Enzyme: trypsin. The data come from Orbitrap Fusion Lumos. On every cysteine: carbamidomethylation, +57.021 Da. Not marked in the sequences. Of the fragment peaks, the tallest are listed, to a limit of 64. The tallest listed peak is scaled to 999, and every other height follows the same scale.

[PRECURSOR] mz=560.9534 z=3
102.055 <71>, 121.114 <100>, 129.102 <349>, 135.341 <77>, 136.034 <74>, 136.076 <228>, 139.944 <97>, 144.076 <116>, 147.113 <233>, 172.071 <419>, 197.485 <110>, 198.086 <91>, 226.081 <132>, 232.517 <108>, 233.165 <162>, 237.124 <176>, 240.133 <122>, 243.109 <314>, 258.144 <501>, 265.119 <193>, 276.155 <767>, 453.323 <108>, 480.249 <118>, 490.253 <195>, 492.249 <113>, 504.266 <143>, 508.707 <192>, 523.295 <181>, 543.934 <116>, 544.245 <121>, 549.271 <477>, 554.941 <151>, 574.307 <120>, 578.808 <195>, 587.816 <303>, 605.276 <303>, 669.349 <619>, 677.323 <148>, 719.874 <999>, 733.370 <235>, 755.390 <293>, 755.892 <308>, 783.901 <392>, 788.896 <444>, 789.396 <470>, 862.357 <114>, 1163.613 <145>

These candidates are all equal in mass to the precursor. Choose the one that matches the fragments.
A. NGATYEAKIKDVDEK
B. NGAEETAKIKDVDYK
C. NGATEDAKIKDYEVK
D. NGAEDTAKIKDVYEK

A

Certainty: secure
Identified fragments: 147.113 -> y1 | 276.155 -> y2 | 490.253 -> y4 | 605.276 -> y5 | 733.370 -> y6 | 523.295 -> y9^2 | 587.816 -> y10^2 | 669.349 -> y11^2 | 719.874 -> y12^2 | 480.249 -> y12^3 | 755.390 -> y13^2 | 783.901 -> y14^2 | 172.071 -> b2 | 243.109 -> b3 | 129.102 -> y1-H2O | 258.144 -> y2-H2O | 578.808 -> y10-H2O^2 | 226.081 -> b3-NH3 | 144.076 -> a2 | 237.124 -> internal TY-CO | 265.119 -> internal TY | 102.055 -> imm(E) | 136.076 -> imm(Y) | 755.892 -> y13^2 M+1